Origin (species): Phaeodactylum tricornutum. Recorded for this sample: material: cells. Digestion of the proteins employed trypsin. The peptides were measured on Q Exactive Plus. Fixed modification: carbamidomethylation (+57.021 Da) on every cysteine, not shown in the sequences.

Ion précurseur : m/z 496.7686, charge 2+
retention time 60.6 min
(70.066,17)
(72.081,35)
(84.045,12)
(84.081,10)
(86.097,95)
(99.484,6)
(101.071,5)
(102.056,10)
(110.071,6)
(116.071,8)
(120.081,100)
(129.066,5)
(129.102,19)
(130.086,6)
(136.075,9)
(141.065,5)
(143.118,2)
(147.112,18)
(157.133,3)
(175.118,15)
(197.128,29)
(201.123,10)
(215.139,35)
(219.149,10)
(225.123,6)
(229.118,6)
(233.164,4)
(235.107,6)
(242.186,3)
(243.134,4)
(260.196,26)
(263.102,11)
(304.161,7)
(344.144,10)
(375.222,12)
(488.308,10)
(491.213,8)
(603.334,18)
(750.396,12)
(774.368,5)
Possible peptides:
- ELFDIDLK - 99%
Modified residues: none | Chemical formula: C46H73N9O15 | Monoisotopic mass: 991.5226 Da | Error: +0.0 ppm | Matched intensity: 73% | Cleavages seen: 6 of 7 | Protein match: ABC1 atypical kinase-like domain-containing protein (PHATRDRAFT_bd474, B7S438) | Measured neutral mass: 991.523 Da
Fragment assignments: 84.045 (Imm-E-18) | 84.081 (Imm-K-17) | 86.097 (Imm-L/I) | 102.056 (a1) | 120.081 (Imm-F) | 129.102 (y1-18) | 130.086 (y1-17) | 147.112 (y1) | 201.123 (internal DI-28) | 215.139 (a2) | 225.123 (b2-18) | 229.118 (internal DI) | 235.107 (internal FD-28) | 242.186 (y2-18) | 243.134 (b2) | 260.196 (y2) | 263.102 (internal FD) | 344.144 (internal DID) | 375.222 (y3) | 488.308 (y4) | 491.213 (internal FDID) | 603.334 (y5) | 750.396 (y6)